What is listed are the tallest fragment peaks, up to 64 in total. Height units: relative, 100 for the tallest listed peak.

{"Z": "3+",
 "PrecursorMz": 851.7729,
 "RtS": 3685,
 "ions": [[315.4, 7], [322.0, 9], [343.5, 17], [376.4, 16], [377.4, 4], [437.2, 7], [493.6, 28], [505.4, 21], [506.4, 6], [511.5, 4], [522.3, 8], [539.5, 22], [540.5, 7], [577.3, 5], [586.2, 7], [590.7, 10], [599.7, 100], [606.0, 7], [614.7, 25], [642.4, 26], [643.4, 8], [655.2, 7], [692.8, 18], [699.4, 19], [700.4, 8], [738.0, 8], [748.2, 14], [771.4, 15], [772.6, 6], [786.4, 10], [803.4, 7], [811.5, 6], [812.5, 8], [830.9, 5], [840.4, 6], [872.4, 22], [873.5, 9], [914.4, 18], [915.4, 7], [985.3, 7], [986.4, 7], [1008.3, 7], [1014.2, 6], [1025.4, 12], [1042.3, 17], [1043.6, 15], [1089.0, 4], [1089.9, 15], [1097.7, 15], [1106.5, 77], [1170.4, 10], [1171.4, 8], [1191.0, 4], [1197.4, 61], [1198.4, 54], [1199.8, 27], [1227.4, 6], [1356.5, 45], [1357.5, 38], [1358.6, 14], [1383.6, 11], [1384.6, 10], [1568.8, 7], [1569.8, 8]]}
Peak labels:
  376.4 y1
  505.4 y2
  642.4 y3
  322.0 y3^2+
  771.4 y4
  872.4 y5
  493.6 y6^2+
  1197.4 y8
  599.7 y8^2+
  1383.6 y10
  692.8 y10^2+
  1008.3 y15^2+
  1106.5 y17^2+
  738.0 y17^3+
  343.5 b1
  539.5 b3
  699.4 b4
  786.4 b5
  914.4 b6
  1042.3 b7
  614.7 b9^2+
  1356.5 b10
  1568.8 b12
  1089.9 b17^2+
  811.5 y12-H2O^2+
  315.4 a1
  511.5 a3
  1025.4 b16^2+ or b7-NH3
  377.4 y1 13C
  506.4 y2 13C
  540.5 b3 13C
  643.4 y3 13C
  700.4 b4 13C
  873.5 y5 13C
  915.4 b6 13C
  1198.4 y8 13C
  1357.5 b10 13C
  1384.6 y10 13C
  1569.8 b12 13C
Leading candidate: (tmt)-LPVC(cam)SQQQGEPDLTEHEK(tmt)
P(correct): 0.99
Modifications: a TMT 6/10/11-plex tag on the N-terminus, carbamidomethylation on C4 and a TMT 6/10/11-plex tag on K18 | Elemental formula: C103[13C]8H179N27[15N]2O37S | Calculated monoisotopic mass: 2552.2946 Da | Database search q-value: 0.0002 | Organism: Homo sapiens | Stretches of unproven order: P2-V3, P11-D12

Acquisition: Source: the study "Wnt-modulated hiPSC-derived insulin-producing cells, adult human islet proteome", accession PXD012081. Sample organism: Homo sapiens. The sample: run type: fraction series; material: hiPSC-derived pancreatic endocrine cells and adult pancreatic islets (mixed in TMT pool); extract: basic pH reversed-phase peptide fraction. Protease used: trypsin. Run on Orbitrap Fusion, fragmented with CID. Low-resolution MS/MS; allow 0.5 m/z on fragment masses.